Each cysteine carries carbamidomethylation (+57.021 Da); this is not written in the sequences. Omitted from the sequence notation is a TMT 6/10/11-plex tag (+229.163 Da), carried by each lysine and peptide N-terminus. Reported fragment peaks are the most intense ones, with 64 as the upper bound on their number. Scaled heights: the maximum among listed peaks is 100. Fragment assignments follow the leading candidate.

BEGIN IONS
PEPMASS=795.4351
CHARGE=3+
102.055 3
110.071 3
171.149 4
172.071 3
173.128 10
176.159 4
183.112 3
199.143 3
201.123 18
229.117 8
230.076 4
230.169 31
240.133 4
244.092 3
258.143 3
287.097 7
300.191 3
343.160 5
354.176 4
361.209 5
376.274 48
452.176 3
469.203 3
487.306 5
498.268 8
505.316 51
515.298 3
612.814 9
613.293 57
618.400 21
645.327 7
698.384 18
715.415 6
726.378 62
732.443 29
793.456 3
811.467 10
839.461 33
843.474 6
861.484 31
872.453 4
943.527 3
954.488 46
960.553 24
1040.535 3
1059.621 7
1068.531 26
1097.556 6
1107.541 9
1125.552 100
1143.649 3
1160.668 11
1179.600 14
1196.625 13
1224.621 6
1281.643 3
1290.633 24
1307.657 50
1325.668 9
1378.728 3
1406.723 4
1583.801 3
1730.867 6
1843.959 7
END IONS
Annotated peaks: 376.274 = y1; 505.316 = y2; 618.400 = y3; 732.443 = y4; 861.484 = y5; 960.553 = y6; 1059.621 = y7; 1160.668 = y8; 361.209 = b1; 498.268 = b2; 613.293 = b3; 726.378 = b4; 839.461 = b5; 954.488 = b6; 1068.531 = b7; 1125.552 = b8; 1224.621 = b9; 612.814 = b9 2+; 1325.668 = b10; 487.306 = y2-H2O; 715.415 = y4-NH3; 843.474 = y5-H2O; 943.527 = y6-NH3; 1143.649 = y8-NH3; 1107.541 = b8-H2O; 1307.657 = b10-H2O; 1406.723 = b11-H2O; 698.384 = a4; 811.467 = a5; 1040.535 = a7; 1097.556 = a8; 1196.625 = a9; 171.149 = internal-VV-CO; 172.071 = internal-NG; 173.128 = internal-VT-CO; 183.112 = internal-VT-H2O; 199.143 = internal-VV; 201.123 = internal-VT; 229.117 = internal-DL; 230.076 = internal-DN; 240.133 = internal-GVT-H2O; 244.092 = internal-EN; 258.143 = internal-GVT; 287.097 = internal-DNG; 300.191 = internal-VTV; 343.160 = internal-IDN; 102.055 = E immonium; 110.071 = H immonium; 230.169 = tag ion
Best match: MHDLIDNGVTVVENLEK
Confidence: confident, 99%
Modified residues: only the fixed ones; Elemental formula: C98[13C]8H176N24[15N]2O33S; Monoisotopic mass: 2383.2823 Da; Bonds covered: 16 of 16; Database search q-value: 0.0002; Source protein: Syntaxin binding protein 1 (NEMVEDRAFT_v1g98056, A7RYS1); Protein's organism: Nematostella vectensis; Precursor neutral mass: 2383.283 Da

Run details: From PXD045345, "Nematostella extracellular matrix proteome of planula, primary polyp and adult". The sample is from Nematostella vectensis. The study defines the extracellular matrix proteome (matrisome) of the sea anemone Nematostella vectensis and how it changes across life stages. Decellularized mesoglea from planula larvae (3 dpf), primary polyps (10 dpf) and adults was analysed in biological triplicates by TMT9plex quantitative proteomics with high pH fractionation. Recorded for this sample: material: decellularized mesoglea (extracellular matrix). Digest: trypsin. The measurements were made on Q Exactive.